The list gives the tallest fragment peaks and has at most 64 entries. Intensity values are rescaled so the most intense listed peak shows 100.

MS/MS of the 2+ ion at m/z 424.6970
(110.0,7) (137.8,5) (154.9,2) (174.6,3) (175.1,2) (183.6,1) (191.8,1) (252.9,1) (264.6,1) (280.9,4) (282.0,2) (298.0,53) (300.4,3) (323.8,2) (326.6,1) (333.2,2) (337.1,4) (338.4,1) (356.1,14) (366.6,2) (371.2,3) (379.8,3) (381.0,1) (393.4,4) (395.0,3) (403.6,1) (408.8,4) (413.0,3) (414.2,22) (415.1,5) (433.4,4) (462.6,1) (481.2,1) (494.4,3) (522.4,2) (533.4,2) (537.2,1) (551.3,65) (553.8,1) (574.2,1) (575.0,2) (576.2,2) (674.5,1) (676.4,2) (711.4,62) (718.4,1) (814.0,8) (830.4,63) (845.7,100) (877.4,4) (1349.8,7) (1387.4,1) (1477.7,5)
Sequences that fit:
  HC[Carbamidomethyl]GGYVR	very high, 99%
Error: +4.2 ppm; Cleavages seen: 4 of 6; Protein: Sulfite reductase, dissimilatory-type, subunit beta (dsrB, A0A975GSN7); Protein positions: 88-94; Precursor neutral mass: 847.379 Da
Peaks accounted for:
(110.0,7)[unknown] (137.8,5)[unknown] (154.9,2)[unknown] (174.6,3)[unknown] (175.1,2)[y1] (183.6,1)[unknown] (191.8,1)[unknown] (252.9,1)[unknown] (264.6,1)[unknown] (280.9,4)[unknown] (282.0,2)[unknown] (298.0,53)[b2] (300.4,3)[unknown] (323.8,2)[unknown] (326.6,1)[unknown] (333.2,2)[unknown] (337.1,4)[b3-H2O] (338.4,1)[unknown] (356.1,14)[y6²⁺] (366.6,2)[unknown] (371.2,3)[unknown] (379.8,3)[unknown] (381.0,1)[unknown] (393.4,4)[unknown] (395.0,3)[unknown] (403.6,1)[unknown] (408.8,4)[unknown] (413.0,3)[unknown] (414.2,22)[unknown] (415.1,5)[unknown] (433.4,4)[unknown] (462.6,1)[unknown] (481.2,1)[unknown] (494.4,3)[y4] (522.4,2)[unknown] (533.4,2)[unknown] (537.2,1)[unknown] (551.3,65)[y5] (553.8,1)[unknown] (574.2,1)[unknown] (575.0,2)[unknown] (576.2,2)[unknown] (674.5,1)[unknown] (676.4,2)[unknown] (711.4,62)[y6] (718.4,1)[unknown] (814.0,8)[unknown] (830.4,63)[unknown] (845.7,100)[unknown] (877.4,4)[unknown] (1349.8,7)[unknown] (1387.4,1)[unknown] (1477.7,5)[unknown]

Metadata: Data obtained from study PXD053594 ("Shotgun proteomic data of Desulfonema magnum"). Species: Desulfonema magnum str. Montpellier. Experimental condition: material: cells; medium: benzoate; extract: whole-cell lysate, in-solution tryptic digest (shotgun). Digestion protease: trypsin. Spectra were acquired on Bruker Daltonics amaZon series. Expect fragment mass errors of up to 0.5 m/z.